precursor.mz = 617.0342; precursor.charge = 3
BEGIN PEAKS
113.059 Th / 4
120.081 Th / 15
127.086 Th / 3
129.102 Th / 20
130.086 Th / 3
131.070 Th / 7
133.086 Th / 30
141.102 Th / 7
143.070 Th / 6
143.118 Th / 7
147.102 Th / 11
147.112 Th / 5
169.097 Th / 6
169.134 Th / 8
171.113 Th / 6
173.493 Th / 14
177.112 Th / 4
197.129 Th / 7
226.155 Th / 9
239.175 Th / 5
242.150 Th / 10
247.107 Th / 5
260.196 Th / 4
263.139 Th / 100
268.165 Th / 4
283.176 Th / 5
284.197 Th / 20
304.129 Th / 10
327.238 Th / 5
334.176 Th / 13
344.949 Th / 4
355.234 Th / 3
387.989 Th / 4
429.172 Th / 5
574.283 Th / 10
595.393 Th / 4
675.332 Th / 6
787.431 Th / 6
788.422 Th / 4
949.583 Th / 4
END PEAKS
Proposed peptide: KALGPKPVASINANEVIK, probability 90%
Elemental formula: C83H145N23O24
Theoretical neutral mass: 1848.0833 Da
Mass error: -1.4 ppm
Bond coverage: 5 of 17
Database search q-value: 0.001
Stretches of unproven order: K1-K6, P7-S10, N12-V16
Identified fragments:
ion	m/z
y1-H2O	129.10
y1-NH3	130.09
y1	147.11
b4-NH3²⁺	177.11
y2	260.20
b6	595.39
y7	787.43
b10	949.58

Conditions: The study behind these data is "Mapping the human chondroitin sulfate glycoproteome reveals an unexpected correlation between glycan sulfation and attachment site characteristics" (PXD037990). Sample conditions: organism: Homo sapiens; material: urine; clinical group: healthy; extract: strong anion exchange enriched chondroitin sulfate glycopeptides. The digestion used trypsin. The peptide ions were fragmented by HCD; the mass spectrometer was Orbitrap Fusion.